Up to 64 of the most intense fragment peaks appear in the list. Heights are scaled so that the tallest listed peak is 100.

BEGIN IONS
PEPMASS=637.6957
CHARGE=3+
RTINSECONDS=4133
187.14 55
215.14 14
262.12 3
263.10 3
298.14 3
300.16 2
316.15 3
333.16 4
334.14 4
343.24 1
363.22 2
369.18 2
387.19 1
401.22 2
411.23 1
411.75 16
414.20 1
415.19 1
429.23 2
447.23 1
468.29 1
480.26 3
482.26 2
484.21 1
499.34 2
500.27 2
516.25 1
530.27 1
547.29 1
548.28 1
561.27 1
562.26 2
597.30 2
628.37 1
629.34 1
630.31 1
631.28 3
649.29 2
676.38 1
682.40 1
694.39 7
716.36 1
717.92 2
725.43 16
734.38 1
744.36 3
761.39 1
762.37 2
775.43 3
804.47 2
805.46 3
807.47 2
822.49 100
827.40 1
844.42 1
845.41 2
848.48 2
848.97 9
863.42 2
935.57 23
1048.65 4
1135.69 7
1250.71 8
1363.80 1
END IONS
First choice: TLFN(+0.98)ALDSILPPERPVK (75%); else TLFNALDSILPPERPVK selected as M+1 (25%)
A deamidated peptide is hard to tell from a heavier isotope of the unmodified one.
Neutral mass: 1910.065 Da
Peak assignments, taking the likeliest candidate: y3 343.24; y4 499.34; y6 725.43; y6^2 363.22; y7 822.49; y7^2 411.75; y8 935.57; y8^2 468.29; y9 1048.65; y10 1135.69; y11 1250.71; y12 1363.80; y12^2 682.40; y13^2 717.92; y14^2 775.43; y15^2 848.97; b2 215.14; b8 863.42; y7-H2O 804.47; y7-NH3 805.46; b5-H2O 530.27; b8-H2O 845.41; a2 187.14; internal FN(+0.98) 263.10; internal LDS-H2O 298.14; internal N(+0.98)AL 300.16; internal LDS 316.15; internal FN(+0.98)A 334.14; internal ALDS 387.19; internal N(+0.98)ALD 415.19; internal LDSI 429.23; internal LFN(+0.98)A 447.23; internal PPER 480.26; internal PPERPV 676.38

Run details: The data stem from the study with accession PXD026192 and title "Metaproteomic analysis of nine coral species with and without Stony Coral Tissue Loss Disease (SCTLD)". Sample details: organism: Pseudodiploria clivosa; material: coral nubbin (tissue with skeleton). Peptides were generated by digestion with trypsin. The mass spectrometer used for acquisition was Orbitrap Fusion Lumos.